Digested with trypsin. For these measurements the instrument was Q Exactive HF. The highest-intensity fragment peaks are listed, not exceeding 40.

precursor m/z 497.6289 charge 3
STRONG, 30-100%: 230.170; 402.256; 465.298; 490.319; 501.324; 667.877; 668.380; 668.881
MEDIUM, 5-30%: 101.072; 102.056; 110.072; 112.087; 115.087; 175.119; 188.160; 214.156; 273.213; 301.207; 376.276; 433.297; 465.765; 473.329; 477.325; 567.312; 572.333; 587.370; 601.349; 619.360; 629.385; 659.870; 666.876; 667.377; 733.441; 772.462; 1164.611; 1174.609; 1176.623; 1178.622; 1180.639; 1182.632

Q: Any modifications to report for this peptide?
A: Yes. To report: a TMT 6/10/11-plex tag on the N-terminus and a TMT 6/10/11-plex tag on K10.

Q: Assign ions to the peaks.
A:
376.276  y1
433.297  y2
490.319  y3
619.360  y4
301.207  b1
402.256  b2
501.324  b3
629.385  b4
601.349  y4-H2O
273.213  a1
473.329  a3
101.072  imm Q
102.056  imm E
112.087  imm R-NH3
230.170  intact tag

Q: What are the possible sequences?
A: (+229.16)-ATVQSREGGK(+229.16) (very strong, 99%)